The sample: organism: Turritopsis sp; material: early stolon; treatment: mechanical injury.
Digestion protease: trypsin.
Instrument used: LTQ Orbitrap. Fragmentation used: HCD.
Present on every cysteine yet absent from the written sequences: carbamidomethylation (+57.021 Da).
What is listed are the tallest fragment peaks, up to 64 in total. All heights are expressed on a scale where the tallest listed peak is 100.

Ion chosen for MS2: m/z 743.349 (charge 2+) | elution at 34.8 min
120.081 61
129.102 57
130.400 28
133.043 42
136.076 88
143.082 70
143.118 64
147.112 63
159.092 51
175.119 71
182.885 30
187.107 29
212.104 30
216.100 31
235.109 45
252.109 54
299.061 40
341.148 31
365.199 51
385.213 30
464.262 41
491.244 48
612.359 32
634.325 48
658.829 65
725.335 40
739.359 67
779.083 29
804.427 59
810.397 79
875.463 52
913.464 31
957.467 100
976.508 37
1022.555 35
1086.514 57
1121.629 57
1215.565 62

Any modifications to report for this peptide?
No.

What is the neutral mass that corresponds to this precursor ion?
It comes to 1484.683 Da, via (m/z − 1.00728) × 2.

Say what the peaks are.
y1 +K (147.112) | y4 +SQE (491.244) | y6 +TF (739.359) | y7 +A (810.397) | y8 +F (957.467) | y9 +E (1086.514) | y10 +E (1215.565) | b2 +AA (143.082) | y1-H2O (129.102) | immonium F (120.081)

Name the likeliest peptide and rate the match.
- AAQEEFATFSQEK, 99%

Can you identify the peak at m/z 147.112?
The ion at m/z 147.112 is y1, corresponding to the last residue (K), charge 1+.

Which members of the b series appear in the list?
b2.